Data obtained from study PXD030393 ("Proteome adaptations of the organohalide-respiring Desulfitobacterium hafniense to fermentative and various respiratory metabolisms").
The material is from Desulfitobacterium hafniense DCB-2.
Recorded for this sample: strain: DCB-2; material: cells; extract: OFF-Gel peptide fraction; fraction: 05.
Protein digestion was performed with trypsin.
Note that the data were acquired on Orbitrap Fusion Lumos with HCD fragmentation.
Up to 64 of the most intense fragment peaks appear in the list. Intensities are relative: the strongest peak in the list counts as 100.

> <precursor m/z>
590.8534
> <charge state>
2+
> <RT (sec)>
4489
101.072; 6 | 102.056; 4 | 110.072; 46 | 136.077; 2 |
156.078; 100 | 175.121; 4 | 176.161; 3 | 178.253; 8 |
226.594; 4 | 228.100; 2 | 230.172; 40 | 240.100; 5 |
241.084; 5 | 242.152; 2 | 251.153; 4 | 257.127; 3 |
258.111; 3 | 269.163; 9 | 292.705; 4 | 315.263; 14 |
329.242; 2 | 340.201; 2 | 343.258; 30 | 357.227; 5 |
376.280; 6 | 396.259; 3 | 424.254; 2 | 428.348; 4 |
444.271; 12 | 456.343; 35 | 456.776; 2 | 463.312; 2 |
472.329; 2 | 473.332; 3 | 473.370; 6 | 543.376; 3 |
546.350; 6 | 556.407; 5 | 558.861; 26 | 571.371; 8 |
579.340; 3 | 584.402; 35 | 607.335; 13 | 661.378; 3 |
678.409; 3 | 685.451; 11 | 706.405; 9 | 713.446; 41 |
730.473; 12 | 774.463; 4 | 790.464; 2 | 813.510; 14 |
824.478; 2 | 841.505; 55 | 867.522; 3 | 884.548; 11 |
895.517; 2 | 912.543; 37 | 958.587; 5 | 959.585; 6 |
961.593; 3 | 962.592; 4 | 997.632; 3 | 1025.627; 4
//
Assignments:
- 156.08: y1
- 269.16: y2
- 340.20: y3
- 343.26: b1
- 456.34: b2
- 584.40: b3
- 713.45: b4
- 841.51: b5
- 912.54: b6
- 1025.63: b7
- 251.15: y2-H2O
- 824.48: b5-NH3
- 895.52: b6-NH3
- 315.26: a1
- 428.35: a2
- 556.41: a3
- 685.45: a4
- 813.51: a5
- 884.55: a6
- 997.63: a7
- 240.10: int QE-H2O
- 242.15: int LQ
- 258.11: int QE
- 101.07: immonium Q
- 102.06: immonium E
- 110.07: immonium H
- 230.17: tag ion
Call: (tmt)-ILQEQAIH
Est. probability: 99%
Competing matches: none
Mods: a TMT 6/10/11-plex tag on the N-terminus
Chemical formula: C50[13C]4H90N13[15N]O15
Theoretical neutral mass: 1179.6815 Da
Precursor mass error: +9.1 ppm
Backbone bonds with an ion: 7 of 7
Species: Desulfitobacterium hafniense
Order taken from the database: none